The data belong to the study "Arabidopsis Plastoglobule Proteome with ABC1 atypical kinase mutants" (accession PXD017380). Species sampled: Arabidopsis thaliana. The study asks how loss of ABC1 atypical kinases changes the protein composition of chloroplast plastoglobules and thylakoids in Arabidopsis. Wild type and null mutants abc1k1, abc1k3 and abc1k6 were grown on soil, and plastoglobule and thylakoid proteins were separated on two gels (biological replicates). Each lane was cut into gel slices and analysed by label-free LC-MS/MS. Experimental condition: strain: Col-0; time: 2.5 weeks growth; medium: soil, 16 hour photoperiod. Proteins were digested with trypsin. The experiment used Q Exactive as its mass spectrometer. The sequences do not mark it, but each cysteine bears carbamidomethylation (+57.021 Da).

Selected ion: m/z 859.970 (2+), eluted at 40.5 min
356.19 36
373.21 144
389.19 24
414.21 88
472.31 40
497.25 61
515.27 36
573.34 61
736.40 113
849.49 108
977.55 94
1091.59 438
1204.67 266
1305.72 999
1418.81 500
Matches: {"NWITINQLYTVPTR": 0.99}
Modified residues: none; Monoisotopic mass: 1717.9152 Da; Explained intensity: 89%; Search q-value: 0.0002; Neutral mass: 1717.925 Da
Fragment assignments: {"573.34": "y5", "736.40": "y6 +Y", "849.49": "y7 +L", "977.55": "y8 +Q", "1091.59": "y9 +N", "1204.67": "y10 +I", "1305.72": "y11 +T", "1418.81": "y12 +I", "515.27": "b4", "497.25": "b4-H2O"}